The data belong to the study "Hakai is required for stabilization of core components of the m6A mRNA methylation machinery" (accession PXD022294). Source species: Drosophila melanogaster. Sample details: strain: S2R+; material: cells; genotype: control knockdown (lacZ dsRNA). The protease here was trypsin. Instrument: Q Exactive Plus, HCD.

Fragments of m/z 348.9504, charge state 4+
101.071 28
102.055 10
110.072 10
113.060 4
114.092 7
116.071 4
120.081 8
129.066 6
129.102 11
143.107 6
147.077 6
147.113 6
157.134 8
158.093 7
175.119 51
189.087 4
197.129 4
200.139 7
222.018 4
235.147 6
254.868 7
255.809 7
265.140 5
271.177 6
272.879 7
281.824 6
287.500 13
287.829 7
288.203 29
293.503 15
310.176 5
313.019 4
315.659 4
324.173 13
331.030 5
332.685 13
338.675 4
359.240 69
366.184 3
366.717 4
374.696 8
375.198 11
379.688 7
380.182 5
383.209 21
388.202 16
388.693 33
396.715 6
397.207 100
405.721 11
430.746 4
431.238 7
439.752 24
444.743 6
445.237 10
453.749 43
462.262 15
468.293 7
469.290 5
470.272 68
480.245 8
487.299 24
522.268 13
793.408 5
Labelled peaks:
175.119	y1
288.203	y2
359.240	y3
487.299	y4
143.107	b2++
332.685	b5++
793.408	b6
397.207	b6++
265.140	b6+++
453.749	b7++
158.093	y1-NH3
271.177	y2-NH3
469.290	y4-H2O
470.272	y4-NH3
324.173	b5-NH3++
388.202	b6-H2O++
388.693	b6-NH3++
444.743	b7-H2O++
445.237	b7-NH3++
101.071	immonium Q
102.055	immonium E
110.072	immonium H
Assignment: KRHQNEIQAIR (99%)
PTMs: none | Molecular formula: C58H101N23O17 | Theoretical neutral mass: 1391.7746 Da | Intensity explained: 63% | Bond coverage: 7 of 10 | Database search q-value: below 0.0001 | Protein match: Eukaryotic translation initiation factor 3 subunit A (eIF3a, Q9VN25) | Position in protein: 625-635 | Organism: Drosophila melanogaster